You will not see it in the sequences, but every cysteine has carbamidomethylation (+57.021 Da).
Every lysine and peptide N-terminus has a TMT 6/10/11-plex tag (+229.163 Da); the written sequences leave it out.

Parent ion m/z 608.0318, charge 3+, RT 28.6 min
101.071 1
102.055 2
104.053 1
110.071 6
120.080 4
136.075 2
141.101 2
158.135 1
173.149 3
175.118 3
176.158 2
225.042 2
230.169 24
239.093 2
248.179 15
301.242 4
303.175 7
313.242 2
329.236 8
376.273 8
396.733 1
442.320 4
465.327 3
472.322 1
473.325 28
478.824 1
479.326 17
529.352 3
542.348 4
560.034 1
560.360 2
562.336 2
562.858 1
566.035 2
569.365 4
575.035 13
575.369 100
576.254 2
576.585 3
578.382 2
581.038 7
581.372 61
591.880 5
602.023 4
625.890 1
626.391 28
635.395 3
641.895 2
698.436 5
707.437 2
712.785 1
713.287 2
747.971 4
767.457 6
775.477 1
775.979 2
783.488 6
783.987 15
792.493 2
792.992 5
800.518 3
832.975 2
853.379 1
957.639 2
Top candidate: VLSAKPQS[Phospho]PK
Reliability: very high
Other contenders: nothing close
PTMs: phosphorylation on S8 | Calculated mass: 1821.0734 Da | Mass error: +0.1 ppm | Share of listed intensity explained: 55% | Backbone bonds with an ion: 7 of 9 | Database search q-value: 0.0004 | Protein: NEDD4-like E3 ubiquitin-protein ligase WWP2 isoform X1 (wwp2, A0AC58IVJ7) | Precursor neutral mass: 1821.074 Da
Fragment annotation: imm Q = 101.071 | cleaved tag = 230.169 | a1 = 301.242 | b1 = 329.236 | y1 = 376.273 | b2 = 442.320 | y2 = 473.325 | b5²⁺ = 479.326 | b3 = 529.352 | y3-H3PO4 = 542.348 | y6-H3PO4²⁺ = 562.858 | prec-H3PO4³⁺ = 575.369 | b7²⁺ = 591.880 | prec-H2O³⁺ = 602.023 | b8-H3PO4²⁺ = 626.391 | y8-H3PO4²⁺ = 641.895 | y9-H3PO4²⁺ = 698.436 | y5-H3PO4 = 767.457 | b5 = 957.639

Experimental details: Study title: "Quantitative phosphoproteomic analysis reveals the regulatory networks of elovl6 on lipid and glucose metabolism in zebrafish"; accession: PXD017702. Species sampled: Danio rerio. Recorded for this sample: material: liver; extract: IMAC phosphopeptide enrichment; tmt mix: wild type and elovl6 knockout livers. The peptides come from proteins digested with trypsin. Instrument used: Q Exactive Plus. Fragmentation used: HCD.